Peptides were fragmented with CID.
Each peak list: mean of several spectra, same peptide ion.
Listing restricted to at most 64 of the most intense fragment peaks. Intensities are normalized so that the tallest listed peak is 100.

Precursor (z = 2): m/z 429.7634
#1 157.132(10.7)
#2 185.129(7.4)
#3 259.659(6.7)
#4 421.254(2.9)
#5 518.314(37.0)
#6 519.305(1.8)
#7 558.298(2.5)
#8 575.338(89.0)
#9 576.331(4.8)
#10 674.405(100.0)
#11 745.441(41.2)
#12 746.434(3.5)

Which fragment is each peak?
421.254 y3+ +VFR; 518.314 y4+ +P; 259.659 y4++; 575.338 y5+ +G; 674.405 y6+ +V; 745.441 y7+ +A; 185.129 b2+ +LA; 558.298 y5-NH3+; 157.132 a2+; 746.434 y7+ iso1

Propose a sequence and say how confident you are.
LAVGPVFR - secure